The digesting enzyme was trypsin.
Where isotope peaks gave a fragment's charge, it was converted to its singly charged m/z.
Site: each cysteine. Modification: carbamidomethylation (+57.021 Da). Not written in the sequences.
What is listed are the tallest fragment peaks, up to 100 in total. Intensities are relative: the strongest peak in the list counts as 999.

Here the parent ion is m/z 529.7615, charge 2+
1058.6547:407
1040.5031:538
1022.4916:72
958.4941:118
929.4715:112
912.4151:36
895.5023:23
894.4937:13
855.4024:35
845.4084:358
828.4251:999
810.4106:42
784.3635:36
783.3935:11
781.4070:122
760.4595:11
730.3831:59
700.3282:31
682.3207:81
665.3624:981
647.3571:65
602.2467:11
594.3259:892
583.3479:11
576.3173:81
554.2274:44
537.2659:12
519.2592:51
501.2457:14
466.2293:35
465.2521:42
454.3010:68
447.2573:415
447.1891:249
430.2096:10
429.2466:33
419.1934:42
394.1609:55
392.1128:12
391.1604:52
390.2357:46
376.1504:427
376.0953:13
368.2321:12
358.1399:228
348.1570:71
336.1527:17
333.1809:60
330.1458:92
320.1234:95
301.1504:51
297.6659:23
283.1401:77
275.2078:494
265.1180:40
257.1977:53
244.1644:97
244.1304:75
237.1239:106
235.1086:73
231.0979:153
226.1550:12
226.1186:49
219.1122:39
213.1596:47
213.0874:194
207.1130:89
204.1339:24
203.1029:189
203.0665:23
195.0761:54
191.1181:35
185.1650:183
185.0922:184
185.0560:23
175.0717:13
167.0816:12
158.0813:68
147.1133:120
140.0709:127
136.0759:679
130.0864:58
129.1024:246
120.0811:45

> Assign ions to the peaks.
120.0811 [imm(F)], 129.1024 [y1-H2O], 130.0864 [y1-NH3], 136.0759 [imm(Y)], 147.1133 [y1], 191.1181 [int AF-CO], 203.1029 [a2], 207.1130 [int YA-CO], 213.0874 [b2-H2O], 219.1122 [int AF], 231.0979 [b2], 235.1086 [int YA], 237.1239 [int TY-CO], 244.1304 [int DK], 257.1977 [y2-H2O], 265.1180 [int TY], 275.2078 [y2], 297.6659 [y5^2+], 301.1504 [int GDK], 320.1234 [int FGD], 333.1809 [y6^2+], 336.1527 [int TYA], 376.1504 [b3-H2O], 390.2357 [y3], 391.1604 [int AFGD], 394.1609 [b3], 429.2466 [y4-H2O], 447.1891 [b4-H2O], 447.2573 [y4], 576.3173 [y5-H2O], 594.3259 [y5], 647.3571 [y6-H2O], 665.3624 [y6], 810.4106 [y7-H2O], 828.4251 [y7], 912.4151 [b8], 929.4715 [y8]

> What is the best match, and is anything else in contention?
ETYAFGDKK - 0.99